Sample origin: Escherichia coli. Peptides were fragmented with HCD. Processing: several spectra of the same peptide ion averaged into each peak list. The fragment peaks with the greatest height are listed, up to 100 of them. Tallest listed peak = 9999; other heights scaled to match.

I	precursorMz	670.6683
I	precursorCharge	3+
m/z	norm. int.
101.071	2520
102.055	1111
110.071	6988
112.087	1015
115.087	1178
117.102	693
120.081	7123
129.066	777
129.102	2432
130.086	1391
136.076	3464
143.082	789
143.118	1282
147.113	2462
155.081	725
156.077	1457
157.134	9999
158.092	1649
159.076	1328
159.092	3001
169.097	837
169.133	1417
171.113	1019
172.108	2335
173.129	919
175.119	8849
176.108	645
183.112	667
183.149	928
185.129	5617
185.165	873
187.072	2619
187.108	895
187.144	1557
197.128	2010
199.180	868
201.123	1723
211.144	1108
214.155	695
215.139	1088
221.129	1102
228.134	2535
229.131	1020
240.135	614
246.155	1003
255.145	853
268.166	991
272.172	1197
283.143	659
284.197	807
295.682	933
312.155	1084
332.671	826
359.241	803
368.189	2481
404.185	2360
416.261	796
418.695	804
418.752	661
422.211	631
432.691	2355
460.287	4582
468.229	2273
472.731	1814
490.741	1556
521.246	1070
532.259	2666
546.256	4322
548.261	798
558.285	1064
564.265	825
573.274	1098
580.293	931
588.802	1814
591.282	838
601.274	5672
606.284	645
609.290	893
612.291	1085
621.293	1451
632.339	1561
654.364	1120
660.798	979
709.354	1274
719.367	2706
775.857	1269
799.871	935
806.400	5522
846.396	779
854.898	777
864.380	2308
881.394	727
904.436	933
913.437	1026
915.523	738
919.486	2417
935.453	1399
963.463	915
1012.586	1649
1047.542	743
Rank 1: AIVQLEDGVQISSGDTLAR, carrying a potassium ion in place of a proton (+37.956 Da) at an undetermined site, probability 0.99
Fragment annotation: 101.071 (imm(Q)), 102.055 (imm(E)), 112.087 (imm(R-NH3)), 157.134 (a2), 158.092 (y1-NH3), 175.119 (y1), 185.129 (b2), 229.131 (y2-NH3), 246.155 (y2), 284.197 (b3), 359.241 (y3), 460.287 (y4), 558.285 (y5-NH3), 609.290 (y17(3+)), 632.339 (y6), 719.367 (y7), 799.871 (y15(2+)), 806.400 (y8), 854.898 (y16-H2O(2+)), 864.380 (b8), 904.436 (y17-H2O(2+)), 913.437 (y17(2+)), 919.486 (y9), 935.453 (a9), 963.463 (b9), 1047.542 (y10)